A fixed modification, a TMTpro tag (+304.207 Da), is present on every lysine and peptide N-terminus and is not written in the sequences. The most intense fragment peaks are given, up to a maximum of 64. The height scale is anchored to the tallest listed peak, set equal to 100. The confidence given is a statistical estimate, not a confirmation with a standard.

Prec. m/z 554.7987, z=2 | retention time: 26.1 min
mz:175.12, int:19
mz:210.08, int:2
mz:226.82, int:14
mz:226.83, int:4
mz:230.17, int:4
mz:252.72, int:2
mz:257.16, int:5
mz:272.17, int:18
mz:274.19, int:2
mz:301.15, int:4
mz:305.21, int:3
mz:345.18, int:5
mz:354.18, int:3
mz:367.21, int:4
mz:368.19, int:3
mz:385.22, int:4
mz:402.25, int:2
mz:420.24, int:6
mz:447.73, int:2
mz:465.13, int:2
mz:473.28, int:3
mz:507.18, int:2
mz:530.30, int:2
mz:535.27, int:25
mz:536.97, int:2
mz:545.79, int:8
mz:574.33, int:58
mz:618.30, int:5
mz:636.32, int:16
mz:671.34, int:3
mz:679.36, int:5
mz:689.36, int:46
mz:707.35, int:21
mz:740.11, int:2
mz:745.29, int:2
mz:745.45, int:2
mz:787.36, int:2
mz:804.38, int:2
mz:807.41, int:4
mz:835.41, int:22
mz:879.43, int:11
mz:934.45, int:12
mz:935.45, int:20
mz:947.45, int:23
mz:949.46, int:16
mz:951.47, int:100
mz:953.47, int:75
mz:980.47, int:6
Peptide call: DDTAQVR
Confidence: very strong
Calculated monoisotopic mass: 1107.5845 Da; Bond coverage: 6 of 6; Precursor neutral mass: 1107.583 Da; Order taken from the database: none
Annotated peaks:
175.12,y1
257.16,y2-17
274.19,y2
301.15,int. TAQ
305.21,tag ion
385.22,y3-17
402.25,y3
420.24,b1
473.28,y4
535.27,b2
545.79,parent-18^2
574.33,y5
618.30,b3-18
636.32,b3
671.34,y6-18
679.36,a4
689.36,y6
707.35,b4
807.41,a5
835.41,b5

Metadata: Digestion protease: trypsin. Tandem mass spectra were obtained on Orbitrap Fusion Lumos.